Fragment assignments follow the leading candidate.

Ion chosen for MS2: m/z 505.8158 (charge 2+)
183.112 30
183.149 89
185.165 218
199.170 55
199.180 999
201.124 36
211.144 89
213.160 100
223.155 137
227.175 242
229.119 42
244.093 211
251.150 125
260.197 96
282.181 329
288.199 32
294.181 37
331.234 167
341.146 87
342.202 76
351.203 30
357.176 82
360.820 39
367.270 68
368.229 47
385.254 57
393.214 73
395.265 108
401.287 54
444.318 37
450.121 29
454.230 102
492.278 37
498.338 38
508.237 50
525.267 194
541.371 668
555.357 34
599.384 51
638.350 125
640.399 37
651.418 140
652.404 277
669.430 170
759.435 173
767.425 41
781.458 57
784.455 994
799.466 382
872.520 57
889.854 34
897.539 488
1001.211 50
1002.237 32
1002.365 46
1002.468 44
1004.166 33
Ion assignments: 260.197 y2 +LK, 331.234 y3 +A, 444.318 y4 +L, 541.371 y5 +P, 669.430 y6 +Q, 784.455 y7 +D, 897.539 y8 +L, 227.175 b2 +IL, 342.202 b3 +D, 652.404 y6-NH3, 767.425 y7-NH3, 199.180 a2, 183.149 internal-PL-CO, 201.124 internal-LD-CO, 211.144 internal-PL, 229.119 internal-LD, 244.093 internal-DQ, 282.181 internal-PLA, 341.146 internal-DQP, 357.176 internal-LDQ, 395.265 internal-PLAL, 454.230 internal-LDQP
Top candidate: ILDQPLALK [0.99]
Mods: none
Precursor mass error: -0.1 ppm
Intensity explained: 66%
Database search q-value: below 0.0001
Species: Chlorobaculum tepidum
Precursor neutral mass: 1009.617 Da
Another precursor seems to contribute: LVEATLPIR/2 at m/z 506.31, with 213.160 b2, 385.254 y3, 498.338 y4, 599.384 y5, 799.466 y7

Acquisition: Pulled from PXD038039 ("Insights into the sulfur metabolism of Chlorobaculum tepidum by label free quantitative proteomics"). Organism: Chlorobaculum tepidum TLS. Sample details: material: whole cell lysate; time: 40 hours post incubation. Proteolytic enzyme: trypsin. Fragmentation technique: HCD.